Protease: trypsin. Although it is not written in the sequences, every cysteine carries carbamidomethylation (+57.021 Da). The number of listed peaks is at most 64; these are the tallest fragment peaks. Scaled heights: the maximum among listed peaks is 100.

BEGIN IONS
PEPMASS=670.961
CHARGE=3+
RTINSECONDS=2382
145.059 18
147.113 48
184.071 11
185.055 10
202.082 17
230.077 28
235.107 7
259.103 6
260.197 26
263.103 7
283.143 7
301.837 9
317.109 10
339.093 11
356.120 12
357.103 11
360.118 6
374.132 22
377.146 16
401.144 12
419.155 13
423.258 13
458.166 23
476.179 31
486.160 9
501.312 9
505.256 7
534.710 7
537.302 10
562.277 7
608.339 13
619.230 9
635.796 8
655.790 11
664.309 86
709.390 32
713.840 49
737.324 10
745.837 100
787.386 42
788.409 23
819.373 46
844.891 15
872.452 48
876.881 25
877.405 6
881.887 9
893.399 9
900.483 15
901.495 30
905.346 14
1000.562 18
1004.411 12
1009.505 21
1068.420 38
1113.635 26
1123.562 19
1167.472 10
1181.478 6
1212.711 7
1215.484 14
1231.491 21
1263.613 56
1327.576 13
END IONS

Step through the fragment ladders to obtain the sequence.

The precursor at m/z 670.961, charge 3+, has a neutral mass of 2009.861 Da.

y ladder, read from the C-terminal end, beginning with water plus a proton (19.018):
y1 147.113: +128.095 = K
y2 260.197: +113.084 = L/I
y3 423.258: +163.061 = Y
y4 537.302: +114.044 = N
y5 608.339: +71.037 = A
y6 709.390: +101.051 = T
y7 872.452: +163.062 = Y
y8 1009.505: +137.053 = H
y9 1123.562: +114.057 = N
Remainder from the last y ion to MH+: 887.31 = residues not identified by this step

b ladder as read from the N-terminus, with a proton (1.007) as the base:
b2 145.059: +144.052 = perhaps G + S (order unknown)
b3 259.103: +114.044 = N
b4 374.132: +115.029 = D

Across the two ladders, b 374.132 to the complement of y 1123.562: 514.18 = residues not identified by this step

Together the steps give <144.052>ND<514.18>NHYTANYLK, with each open stretch written as its mass. I and L are not distinguished.

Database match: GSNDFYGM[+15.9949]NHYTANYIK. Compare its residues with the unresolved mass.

GS accounts for the 144.052 gap (calc. 144.053).
FYGM[+15.9949] accounts for the 514.18 gap (calc. 514.189).
Calculated mass 2009.858 Da; observed 2009.861 Da.

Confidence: firm
Labelled peaks: 145.059 = b2; 147.113 = y1; 184.071 = int. SN-H2O; 202.082 = int. SN; 230.077 = int. ND; 235.107 = int. DF-CO; 259.103 = b3; 260.197 = y2; 263.103 = int. DF; 317.109 = int. SND; 356.120 = b4-H2O; 357.103 = b4-NH3; 374.132 = b4; 377.146 = int. NDF; 423.258 = y3; 505.256 = y8++; 537.302 = y4; 562.277 = y9++; 608.339 = y5; 635.796 = y10++; 655.790 = y11-NH3++; 664.309 = y11++; 709.390 = y6; 713.840 = y12-CH4SO++; 737.324 = y12-NH3++; 745.837 = y12++; 819.373 = y13++; 844.891 = y14-CH4SO++; 872.452 = y7; 876.881 = y14++; 1009.505 = y8; 1123.562 = y9; 1263.613 = y11-CH4SO